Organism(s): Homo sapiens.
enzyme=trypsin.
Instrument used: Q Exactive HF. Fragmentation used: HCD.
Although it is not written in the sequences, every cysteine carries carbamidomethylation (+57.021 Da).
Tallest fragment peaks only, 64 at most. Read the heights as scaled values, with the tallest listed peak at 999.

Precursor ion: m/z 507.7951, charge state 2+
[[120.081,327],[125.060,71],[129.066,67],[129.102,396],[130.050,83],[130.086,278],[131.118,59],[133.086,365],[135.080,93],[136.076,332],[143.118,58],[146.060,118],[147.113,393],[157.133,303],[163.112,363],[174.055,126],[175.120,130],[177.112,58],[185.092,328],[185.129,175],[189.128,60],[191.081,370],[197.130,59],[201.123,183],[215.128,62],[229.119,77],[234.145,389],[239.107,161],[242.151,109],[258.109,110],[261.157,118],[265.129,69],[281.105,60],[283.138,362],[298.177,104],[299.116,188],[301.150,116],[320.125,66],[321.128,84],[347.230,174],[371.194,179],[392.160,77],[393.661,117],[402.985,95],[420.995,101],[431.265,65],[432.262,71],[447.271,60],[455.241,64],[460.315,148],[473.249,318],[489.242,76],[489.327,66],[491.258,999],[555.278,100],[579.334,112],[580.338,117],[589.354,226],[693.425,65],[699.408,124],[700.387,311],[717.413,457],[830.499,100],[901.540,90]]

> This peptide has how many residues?
It contains 9 residues.

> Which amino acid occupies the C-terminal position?
K (lysine).

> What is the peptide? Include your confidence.
(ac)-AALQELLSK
Estimated confidence: probable, 90%

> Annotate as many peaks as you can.
y1-H2O = 129.10; y1-NH3 = 130.09; y1 = 147.11; b2 = 185.09; y2 = 234.15; b3 = 298.18; y3 = 347.23; LQE internal = 371.19; y4 = 460.32; b5 = 555.28; y5 = 589.35; y6-H2O = 699.41; y6-NH3 = 700.39; y6 = 717.41; y7 = 830.50; y8 = 901.54

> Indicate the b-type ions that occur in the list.
b2, b3 and b5.

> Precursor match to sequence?
Calculated m/z: 507.7951; error: -0.1 ppm.

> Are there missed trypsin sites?
It has none.

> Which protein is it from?
Small ribosomal subunit protein eS25 (RPS25, P62851), residues 86 to 94.